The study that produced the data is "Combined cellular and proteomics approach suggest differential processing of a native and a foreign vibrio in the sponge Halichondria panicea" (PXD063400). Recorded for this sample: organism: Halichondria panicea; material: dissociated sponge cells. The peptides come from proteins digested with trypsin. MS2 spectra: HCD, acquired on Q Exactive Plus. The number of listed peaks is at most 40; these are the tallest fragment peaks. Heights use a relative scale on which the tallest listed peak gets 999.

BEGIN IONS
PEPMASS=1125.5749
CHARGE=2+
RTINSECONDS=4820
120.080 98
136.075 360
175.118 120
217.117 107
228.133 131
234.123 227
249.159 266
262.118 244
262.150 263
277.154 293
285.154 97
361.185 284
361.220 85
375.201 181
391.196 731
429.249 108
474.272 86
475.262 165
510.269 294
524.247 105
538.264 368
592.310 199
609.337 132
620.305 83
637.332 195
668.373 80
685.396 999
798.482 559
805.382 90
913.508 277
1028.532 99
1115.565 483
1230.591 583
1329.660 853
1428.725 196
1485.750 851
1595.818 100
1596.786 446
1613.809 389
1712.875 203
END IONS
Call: YLFDLLENYLSNRTFSVR - 45% / STHVAPTTKMFINGQFVESR - 10%
Observed mass: 2249.135 Da
Fragment assignments (best match): immonium F at 120.080 | immonium Y at 136.075 | y1 at 175.118 | a2 at 249.159 | b2 at 277.154 | y3 at 361.220 | NYL internal at 391.196 | y5-NH3 at 592.310 | y5 at 609.337 | b12 at 1485.750